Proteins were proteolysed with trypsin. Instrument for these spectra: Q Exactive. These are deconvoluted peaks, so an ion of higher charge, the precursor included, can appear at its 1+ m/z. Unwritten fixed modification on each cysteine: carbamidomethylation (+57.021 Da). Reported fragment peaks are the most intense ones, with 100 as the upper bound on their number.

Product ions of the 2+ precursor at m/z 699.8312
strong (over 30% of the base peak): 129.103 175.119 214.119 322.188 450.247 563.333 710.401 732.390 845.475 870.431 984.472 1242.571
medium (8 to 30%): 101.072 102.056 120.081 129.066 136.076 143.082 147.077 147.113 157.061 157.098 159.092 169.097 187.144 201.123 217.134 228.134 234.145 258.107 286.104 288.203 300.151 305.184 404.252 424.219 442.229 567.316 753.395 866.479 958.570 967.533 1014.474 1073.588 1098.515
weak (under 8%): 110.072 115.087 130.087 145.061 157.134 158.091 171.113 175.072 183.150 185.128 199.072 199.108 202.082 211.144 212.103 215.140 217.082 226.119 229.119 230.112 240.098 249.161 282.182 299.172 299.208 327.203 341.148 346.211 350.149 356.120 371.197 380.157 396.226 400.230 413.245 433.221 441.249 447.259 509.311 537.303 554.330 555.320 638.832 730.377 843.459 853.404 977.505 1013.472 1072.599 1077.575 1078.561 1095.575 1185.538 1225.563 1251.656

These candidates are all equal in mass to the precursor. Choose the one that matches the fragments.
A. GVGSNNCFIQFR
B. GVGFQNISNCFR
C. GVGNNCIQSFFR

Which one? A, GVGSNNCFIQFR. How many b and y ions match? 12 for A, 6 for B and 6 for C.

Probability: 0.99
Marked peaks:
175.119: y1
322.188: y2
450.247: y3
563.333: y4
710.401: y5
870.431: y6
984.472: y7
1098.515: y8
1185.538: y9
1242.571: y10
157.098: b2
214.119: b3
158.091: y1-NH3
433.221: y3-NH3
853.404: y6-NH3
129.103: a2
145.061: internal GS
202.082: internal SN
101.072: Q immonium
120.081: F immonium